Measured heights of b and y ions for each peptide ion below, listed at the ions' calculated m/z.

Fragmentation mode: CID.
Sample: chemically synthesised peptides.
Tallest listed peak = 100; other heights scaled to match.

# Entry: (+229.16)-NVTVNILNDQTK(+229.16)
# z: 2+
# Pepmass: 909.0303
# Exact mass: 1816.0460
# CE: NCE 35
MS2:
[344.213, 25] [b1]  [376.276, 24] [y1]  [443.282, 27] [b2]  [474.272, 1] [y6++]  [477.323, 15] [y2]
[544.329, 36] [b3]  [587.835, 17] [y8++]  [605.382, 100] [y3]  [643.398, 35] [b4]  [687.893, 2] [y10++]
[720.409, 18] [y4]  [757.441, 47] [b5]  [834.452, 43] [y5]  [870.525, 61] [b6]  [947.536, 60] [y6]
[983.609, 34] [b7]  [1060.620, 22] [y7]  [1097.652, 11] [b8]  [1174.663, 66] [y8]  [1212.679, 90] [b9]
[1273.731, 25] [y9]  [1340.737, 8] [b10]  [1374.779, 41] [y10]  [1441.785, 8] [b11]  [1473.847, 10] [y11]
END

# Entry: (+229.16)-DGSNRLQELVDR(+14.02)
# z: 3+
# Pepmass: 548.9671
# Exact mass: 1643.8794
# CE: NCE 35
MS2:
[189.135, 14] [y1]  [304.162, 1] [y2]  [345.197, 10] [b1]  [380.201, 6] [b5++]  [402.219, 2] [b2]
[403.230, 3] [y3]  [436.743, 2] [b6++]  [489.251, 4] [b3]  [500.772, 3] [b7++]  [516.314, 11] [y4]
[521.804, 3] [y8++]  [565.294, 9] [b8++]  [603.294, 3] [b4]  [621.836, 9] [b9++]  [622.341, 8] [y10++]
[645.357, 7] [y5]  [650.852, 26] [y11++]  [671.370, 7] [b10++]  [728.883, 100] [b11++]  [759.395, 3] [b5]
[773.415, 5] [y6]  [886.499, 4] [y7]  [1300.697, 1] [y11]
END

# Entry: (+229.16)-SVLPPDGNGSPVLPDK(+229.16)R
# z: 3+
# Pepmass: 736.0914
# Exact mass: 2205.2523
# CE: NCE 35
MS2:
[266.692, 43] [y2++]  [317.202, 13] [b1]  [372.732, 4] [y4++]  [416.271, 51] [b2]  [429.274, 5] [y5++]
[478.808, 2] [y6++]  [527.335, 29] [y7++]  [529.355, 100] [b3]  [532.377, 35] [y2]  [570.851, 6] [y8++]
[599.361, 7] [y9++]  [626.407, 6] [b4]  [647.404, 6] [y3]  [656.383, 5] [y10++]  [684.893, 100] [y11++]
[723.460, 4] [b5]  [742.407, 7] [y12++]  [744.457, 17] [y4]  [790.933, 6] [y13++]  [838.487, 52] [b6]
[839.460, 82] [y14++]  [857.541, 9] [y5]  [895.509, 18] [b7]  [945.536, 7] [y16++]  [956.609, 4] [y6]
[1009.552, 4] [b8]  [1016.578, 18] [b16++]  [1053.662, 25] [y7]  [1066.573, 3] [b9]  [1140.694, 2] [y8]
[1153.605, 11] [b10]  [1197.715, 2] [y9]  [1311.758, 2] [y10]  [1349.726, 1] [b12]  [1368.780, 2] [y11]
[1462.810, 3] [b13]  [1483.807, 1] [y12]  [1580.859, 1] [y13]  [1674.890, 13] [b15]  [1677.912, 2] [y14]
END

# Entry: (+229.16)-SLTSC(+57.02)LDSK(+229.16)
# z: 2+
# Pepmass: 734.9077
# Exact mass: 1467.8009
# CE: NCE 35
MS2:
[317.202, 9] [b1]  [376.276, 9] [y1]  [430.286, 10] [b2]  [463.308, 100] [y2]  [531.334, 8] [b3]
[578.335, 10] [y3]  [618.366, 6] [b4]  [691.419, 6] [y4]  [778.397, 5] [b5]  [851.449, 7] [y5]
[891.481, 5] [b6]  [938.481, 15] [y6]  [1006.508, 85] [b7]  [1039.529, 16] [y7]  [1093.540, 4] [b8]
[1152.613, 7] [y8]
END

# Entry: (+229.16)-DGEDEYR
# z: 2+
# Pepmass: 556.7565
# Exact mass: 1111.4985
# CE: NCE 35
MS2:
[175.119, 6] [y1]  [338.182, 99] [y2]  [345.197, 15] [b1]  [402.219, 2] [b2]  [467.225, 50] [y3]
[531.261, 15] [b3]  [582.252, 9] [y4]  [646.288, 92] [b4]  [711.294, 1] [y5]  [768.316, 18] [y6]
[775.331, 100] [b5]  [938.394, 13] [b6]
END

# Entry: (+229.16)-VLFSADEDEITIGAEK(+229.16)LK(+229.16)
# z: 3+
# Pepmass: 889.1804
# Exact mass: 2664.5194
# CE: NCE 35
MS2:
[329.239, 33] [b1]  [376.276, 63] [y1]  [423.812, 27] [y3++]  [442.323, 50] [b2]  [488.334, 13] [y4++]
[489.360, 20] [y2]  [523.852, 13] [y5++]  [552.363, 30] [y6++]  [589.391, 23] [b3]  [608.905, 23] [y7++]
[659.429, 20] [y8++]  [676.423, 27] [b4]  [715.971, 53] [y9++]  [747.460, 27] [b5]  [780.492, 43] [y10++]
[838.006, 57] [y11++]  [846.618, 57] [y3]  [862.487, 90] [b6]  [902.527, 23] [y12++]  [960.041, 17] [y13++]
[975.660, 13] [y4]  [991.530, 30] [b7]  [995.559, 27] [y14++]  [1039.075, 47] [y15++]  [1046.697, 20] [y5]
[1089.091, 40] [b16++]  [1103.719, 100] [y6]  [1106.557, 40] [b8]  [1112.609, 77] [y16++]  [1145.633, 33] [b17++]
[1169.151, 100] [y17++]  [1216.803, 23] [y7]  [1235.599, 40] [b9]  [1317.851, 23] [y8]  [1348.683, 37] [b10]
[1449.731, 50] [b11]  [1619.837, 50] [b13]
END

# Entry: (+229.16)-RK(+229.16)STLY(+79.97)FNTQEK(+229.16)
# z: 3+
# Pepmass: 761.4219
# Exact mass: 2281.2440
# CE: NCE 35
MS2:
[372.268, 6] [b2++]  [376.276, 20] [y1]  [386.271, 4] [b1]  [415.784, 7] [b3++]  [424.737, 3] [y5++]
[466.308, 7] [b4++]  [505.318, 11] [y2]  [522.850, 8] [b5++]  [619.786, 1] [y7++]  [633.377, 9] [y3]
[644.365, 15] [b6++]  [676.328, 9] [y8++]  [717.899, 39] [b7++]  [726.852, 11] [y9++]  [734.425, 100] [y4]
[743.529, 45] [b2]  [770.368, 1] [y10++]  [774.921, 10] [b8++]  [825.444, 5] [b9++]  [830.561, 3] [b3]
[848.468, 8] [y5]  [889.474, 8] [b10++]  [931.609, 3] [b4]  [948.997, 5] [y11++]  [953.995, 16] [b11++]
[995.536, 12] [y6]  [1044.693, 3] [b5]  [1238.566, 2] [y7]  [1351.650, 2] [y8]
END